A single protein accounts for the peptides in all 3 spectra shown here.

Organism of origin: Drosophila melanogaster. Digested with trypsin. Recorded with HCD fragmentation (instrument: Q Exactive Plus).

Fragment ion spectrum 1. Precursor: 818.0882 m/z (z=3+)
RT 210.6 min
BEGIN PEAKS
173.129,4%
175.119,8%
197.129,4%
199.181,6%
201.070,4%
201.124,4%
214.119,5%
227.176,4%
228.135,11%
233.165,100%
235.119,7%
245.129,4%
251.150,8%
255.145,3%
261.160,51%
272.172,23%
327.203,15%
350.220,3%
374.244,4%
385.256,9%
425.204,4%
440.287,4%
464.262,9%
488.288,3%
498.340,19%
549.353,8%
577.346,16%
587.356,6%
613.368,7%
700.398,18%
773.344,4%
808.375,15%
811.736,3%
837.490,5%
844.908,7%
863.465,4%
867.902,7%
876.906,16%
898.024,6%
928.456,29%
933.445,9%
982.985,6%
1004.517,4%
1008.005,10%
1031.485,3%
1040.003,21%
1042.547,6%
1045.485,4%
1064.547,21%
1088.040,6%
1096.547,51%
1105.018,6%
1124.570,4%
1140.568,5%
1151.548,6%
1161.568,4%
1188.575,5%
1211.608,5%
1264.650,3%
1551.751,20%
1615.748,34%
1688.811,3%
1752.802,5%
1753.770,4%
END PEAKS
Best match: FIINVIHPTNDM(+15.99)LC(+125.05)SDIIPR, probable
Ion assignments:
* 175.119 = y1
* 272.172 = y2
* 385.256 = y3
* 498.340 = y4
* 613.368 = y5
* 700.398 = y6
* 928.456 = y7
* 1188.575 = y9
* 1615.748 = y13
* 808.375 = y13 2+
* 1752.802 = y14
* 876.906 = y14 2+
* 933.445 = y15 2+
* 982.985 = y16 2+
* 1040.003 = y17 2+
* 1096.547 = y18 2+
* 261.160 = b2
* 374.244 = b3
* 488.288 = b4
* 587.356 = b5
* 255.145 = y2-NH3
* 1124.570 = y9-CH4SO
* 1551.751 = y13-CH4SO
* 1688.811 = y14-CH4SO
* 844.908 = y14-CH4SO 2+
* 867.902 = y14-H2O 2+
* 1008.005 = y17-CH4SO 2+
* 1031.485 = y17-NH3 2+
* 1064.547 = y18-CH4SO 2+
* 1088.040 = y18-NH3 2+
* 233.165 = a2
* 199.181 = int. II-CO
* 214.119 = int. NV
* 227.176 = int. II
* 228.135 = int. IN
* 235.119 = int. HP
* 251.150 = int. IH
* 327.203 = int. INV
* 350.220 = int. VIH
* 440.287 = int. IINV
* 464.262 = int. NVIH

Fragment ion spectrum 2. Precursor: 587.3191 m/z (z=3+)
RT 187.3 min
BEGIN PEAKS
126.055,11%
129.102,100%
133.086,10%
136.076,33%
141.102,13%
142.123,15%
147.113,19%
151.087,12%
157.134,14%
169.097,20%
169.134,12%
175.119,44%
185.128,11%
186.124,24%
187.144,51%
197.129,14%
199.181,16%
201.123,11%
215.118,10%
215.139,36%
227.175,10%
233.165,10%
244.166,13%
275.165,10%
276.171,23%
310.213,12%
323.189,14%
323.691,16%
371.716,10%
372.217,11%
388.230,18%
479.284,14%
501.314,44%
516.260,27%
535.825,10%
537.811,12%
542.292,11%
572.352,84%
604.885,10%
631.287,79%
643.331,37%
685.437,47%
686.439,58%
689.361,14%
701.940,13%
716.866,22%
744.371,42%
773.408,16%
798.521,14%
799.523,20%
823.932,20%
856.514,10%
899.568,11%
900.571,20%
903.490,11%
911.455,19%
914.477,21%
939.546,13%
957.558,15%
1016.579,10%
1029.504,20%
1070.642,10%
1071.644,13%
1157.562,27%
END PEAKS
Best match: LTIFKQDGLIDC(+125.05)IR, confident
Ion assignments:
* 175.119 = y1
* 516.260 = y3
* 631.287 = y4
* 744.371 = y5
* 914.477 = y7
* 1029.504 = y8
* 1157.562 = y9
* 643.331 = y10 2+
* 716.866 = y11 2+
* 773.408 = y12 2+
* 823.932 = y13 2+
* 215.139 = b2
* 903.490 = b8
* 1016.579 = b9
* 197.129 = b2-H2O
* 310.213 = b3-H2O
* 187.144 = a2

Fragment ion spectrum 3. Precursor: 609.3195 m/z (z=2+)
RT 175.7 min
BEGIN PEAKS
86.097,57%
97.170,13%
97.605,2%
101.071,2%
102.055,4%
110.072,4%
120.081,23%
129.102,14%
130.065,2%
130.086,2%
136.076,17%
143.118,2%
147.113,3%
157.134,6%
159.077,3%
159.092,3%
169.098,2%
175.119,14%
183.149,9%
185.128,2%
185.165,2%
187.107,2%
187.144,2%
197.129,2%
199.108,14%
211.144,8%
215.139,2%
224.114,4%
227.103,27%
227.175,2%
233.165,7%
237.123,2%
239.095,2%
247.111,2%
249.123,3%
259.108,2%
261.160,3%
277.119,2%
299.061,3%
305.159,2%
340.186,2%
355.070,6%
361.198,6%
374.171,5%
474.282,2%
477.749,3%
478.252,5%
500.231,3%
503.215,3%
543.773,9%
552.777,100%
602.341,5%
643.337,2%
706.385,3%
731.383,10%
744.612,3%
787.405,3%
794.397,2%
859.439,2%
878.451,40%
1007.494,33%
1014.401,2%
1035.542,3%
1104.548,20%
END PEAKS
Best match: IPEFEQLWR, confident
Ion assignments:
* 175.119 = y1
* 361.198 = y2
* 474.282 = y3
* 602.341 = y4
* 731.383 = y5
* 878.451 = y6
* 1007.494 = y7
* 1104.548 = y8
* 552.777 = y8 2+
* 211.144 = b2
* 340.186 = b3
* 543.773 = y8-H2O 2+
* 183.149 = a2
* 199.108 = int. PE-CO
* 227.103 = int. PE
* 249.123 = int. EF-CO
* 259.108 = int. EF-H2O
* 277.119 = int. EF
* 374.171 = int. PEF
* 503.215 = int. PEFE
* 86.097 = L/I immonium
* 101.071 = Q immonium
* 102.055 = E immonium
* 120.081 = F immonium
* 159.092 = W immonium

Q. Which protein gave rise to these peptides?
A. Integrator complex subunit 3 (IntS3, Q7PLS8).

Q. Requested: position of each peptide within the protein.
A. IPEFEQLWR (241-249), FIINVIHPTNDMLCSDIIPR (329-348), LTIFKQDGLIDCIR (800-813).

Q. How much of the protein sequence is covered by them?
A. 43 of the 1068 residues, or 4%.